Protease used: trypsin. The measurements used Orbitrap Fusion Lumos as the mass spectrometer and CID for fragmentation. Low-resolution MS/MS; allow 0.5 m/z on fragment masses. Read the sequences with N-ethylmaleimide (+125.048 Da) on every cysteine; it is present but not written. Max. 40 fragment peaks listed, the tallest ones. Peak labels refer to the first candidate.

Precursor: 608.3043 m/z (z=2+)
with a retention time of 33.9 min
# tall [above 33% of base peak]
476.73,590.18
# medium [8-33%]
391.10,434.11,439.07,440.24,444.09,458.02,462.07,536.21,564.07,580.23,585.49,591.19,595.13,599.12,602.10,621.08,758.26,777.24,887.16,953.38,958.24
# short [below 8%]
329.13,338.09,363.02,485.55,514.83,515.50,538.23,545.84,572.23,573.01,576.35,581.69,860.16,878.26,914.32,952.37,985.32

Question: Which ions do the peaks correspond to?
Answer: 338.09 (y2), 439.07 (y3), 538.23 (y4), 595.13 (y5), 758.26 (y6), 887.16 (y7), 444.09 (y7^2), 958.24 (y8), 536.21 (y9^2), 329.13 (b4), 458.02 (b5), 621.08 (b6), 777.24 (b8), 878.26 (b9), 860.16 (b9-H2O), 599.12 (prec-H2O^2)

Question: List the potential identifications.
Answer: GSLAEYGVTYR (0.99)

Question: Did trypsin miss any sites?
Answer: It has none.

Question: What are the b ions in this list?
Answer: b4, b5, b6, b8 and b9.

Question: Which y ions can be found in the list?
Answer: y2, y3, y4, y5, y6, y7, y8 and y9.